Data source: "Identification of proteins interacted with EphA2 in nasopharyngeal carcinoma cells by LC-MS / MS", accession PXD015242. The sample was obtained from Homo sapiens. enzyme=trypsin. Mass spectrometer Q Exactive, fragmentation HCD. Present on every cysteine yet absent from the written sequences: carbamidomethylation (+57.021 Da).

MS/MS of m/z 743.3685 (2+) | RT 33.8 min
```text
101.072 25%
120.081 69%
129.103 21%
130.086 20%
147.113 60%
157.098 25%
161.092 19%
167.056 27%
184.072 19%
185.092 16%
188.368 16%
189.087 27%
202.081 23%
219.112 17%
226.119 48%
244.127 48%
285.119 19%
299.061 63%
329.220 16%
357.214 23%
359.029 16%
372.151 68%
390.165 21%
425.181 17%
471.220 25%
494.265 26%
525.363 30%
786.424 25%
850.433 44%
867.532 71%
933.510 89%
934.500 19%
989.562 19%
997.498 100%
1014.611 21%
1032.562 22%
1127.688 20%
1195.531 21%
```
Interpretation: STNSVFGGLESM[Oxidation]IK, probability 90%
PTMs: oxidation on M12 | Calculated mass: 1484.7181 Da | Protein match: Zinc finger C3H1 domain-containing protein (ZFC3H1, O60293) | Protein positions: 726-739 | Species: Homo sapiens | Observed mass: 1484.722 Da | Order not fixed by the main ion series: S1-T2, N3-S4, G7-E10, S11-I13
Labelled peaks:
* 147.11 = y1
* 494.27 = y4
* 850.43 = y8
* 997.50 = y9
* 189.09 = b2
* 390.17 = b4
* 129.10 = y1-H2O
* 130.09 = y1-NH3
* 933.51 = y9-CH4SO
* 285.12 = b3-H2O
* 372.15 = b4-H2O
* 471.22 = b5-H2O
* 161.09 = a2
* 120.08 = Imm-F